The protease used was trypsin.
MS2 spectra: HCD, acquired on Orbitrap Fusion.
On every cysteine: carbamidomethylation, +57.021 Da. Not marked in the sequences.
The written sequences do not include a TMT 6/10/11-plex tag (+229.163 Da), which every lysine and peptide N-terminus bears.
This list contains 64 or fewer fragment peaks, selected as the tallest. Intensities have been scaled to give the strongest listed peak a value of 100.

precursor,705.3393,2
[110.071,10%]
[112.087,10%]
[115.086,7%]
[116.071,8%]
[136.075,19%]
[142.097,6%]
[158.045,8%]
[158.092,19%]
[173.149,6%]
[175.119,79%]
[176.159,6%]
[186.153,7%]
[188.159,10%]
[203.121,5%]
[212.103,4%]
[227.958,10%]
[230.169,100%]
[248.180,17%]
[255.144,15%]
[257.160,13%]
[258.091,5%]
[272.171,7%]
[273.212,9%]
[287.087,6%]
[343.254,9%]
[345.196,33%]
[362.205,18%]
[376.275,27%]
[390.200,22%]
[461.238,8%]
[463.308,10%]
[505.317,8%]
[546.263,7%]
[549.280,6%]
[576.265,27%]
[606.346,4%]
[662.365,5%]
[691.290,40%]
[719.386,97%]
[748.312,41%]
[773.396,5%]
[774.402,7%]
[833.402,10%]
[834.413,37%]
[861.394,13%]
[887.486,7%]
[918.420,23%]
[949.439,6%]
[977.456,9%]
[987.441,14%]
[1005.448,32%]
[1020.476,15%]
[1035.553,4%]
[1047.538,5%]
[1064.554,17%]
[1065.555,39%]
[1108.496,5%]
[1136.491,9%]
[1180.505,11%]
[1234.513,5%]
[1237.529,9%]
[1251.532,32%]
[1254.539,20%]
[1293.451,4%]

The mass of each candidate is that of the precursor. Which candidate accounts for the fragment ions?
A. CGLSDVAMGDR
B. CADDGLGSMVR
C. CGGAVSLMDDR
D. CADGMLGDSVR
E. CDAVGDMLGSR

Option B, CADDGLGSMVR.

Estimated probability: 0.99
Explained peaks: {"y1+": 175.119, "y5+": 549.280, "y6+": 662.365, "y7+": 719.386, "y8+": 834.413, "y9+": 949.439, "y10+": 1020.476, "b1+": 390.200, "b2+": 461.238, "b3+": 576.265, "b4+": 691.290, "b5+": 748.312, "b6+": 861.394, "b7+": 918.420, "b8+": 1005.448, "b9+": 1136.491, "y1-NH3+": 158.092, "y2-NH3+": 257.160, "b8-H2O+": 987.441, "a1+": 362.205, "a6+": 833.402, "a8+": 977.456, "a9+": 1108.496, "immonium R-NH3": 112.087, "whole tag": 230.169}